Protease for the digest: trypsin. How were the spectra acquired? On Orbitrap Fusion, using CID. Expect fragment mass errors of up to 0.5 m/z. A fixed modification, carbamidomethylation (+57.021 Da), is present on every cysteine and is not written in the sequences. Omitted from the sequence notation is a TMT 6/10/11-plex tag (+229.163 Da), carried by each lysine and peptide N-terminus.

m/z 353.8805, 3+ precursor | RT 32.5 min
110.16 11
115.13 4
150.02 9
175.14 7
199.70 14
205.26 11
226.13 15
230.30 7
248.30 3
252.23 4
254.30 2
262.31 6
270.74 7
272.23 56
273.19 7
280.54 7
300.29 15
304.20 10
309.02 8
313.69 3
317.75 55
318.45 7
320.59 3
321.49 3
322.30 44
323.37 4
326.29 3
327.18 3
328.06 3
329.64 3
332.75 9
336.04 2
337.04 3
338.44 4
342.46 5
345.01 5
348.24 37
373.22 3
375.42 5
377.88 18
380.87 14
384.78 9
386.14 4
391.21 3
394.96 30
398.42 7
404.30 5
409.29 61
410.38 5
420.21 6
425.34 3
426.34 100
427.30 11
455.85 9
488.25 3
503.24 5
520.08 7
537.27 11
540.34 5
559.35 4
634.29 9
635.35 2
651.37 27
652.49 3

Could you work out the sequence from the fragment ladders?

The neutral mass calculated from the precursor m/z 353.8805 and charge 3+ is 1058.620 Da.

y ions in order from the C-terminus, measured from water plus a proton (19.018):
y1 175.14: +156.12 = R
y2 272.23: +97.09 = P
y3 409.29: +137.06 = H
y4 537.27: +127.98 = Q
y5 634.29: +97.02 = P
From the last y ion to the whole peptide (MH+): 425.34 = maybe P + V, after taking off the terminal +229.16; order not shown

The b ladder begins at 1.007 (a proton) and is read from the N-terminus:
b2 426.34: +425.33 = maybe P + V, after taking off the terminal +229.16; order not shown
b4 651.37: +225.03 = maybe P + Q; order not shown
Interval from the last b ion to the full peptide (MH+ less H2O): 390.25 = a gap of unknown composition

These singly charged ions give only part of the sequence: [425.33 Da]PQHPR.

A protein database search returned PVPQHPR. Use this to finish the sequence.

[TMT6plex]-PV weighs 425.284, for the gap of 425.33.
The whole peptide comes to 1058.619 Da, against 1058.620 measured.

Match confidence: 99%
What each peak is: imm H at 110.16, y1+ at 175.14, y3++ at 205.26, y2+ at 272.23, y5++ at 317.75, precursor-H2O+++ at 348.24, y3-H2O+ at 391.21, b5++ at 394.96, y3+ at 409.29, y3+ M+1 at 410.38, b2+ at 426.34, b2+ M+1 at 427.30, y4+ at 537.27, y5+ at 634.29, y5+ M+1 at 635.35, b4+ at 651.37, b4+ M+1 at 652.49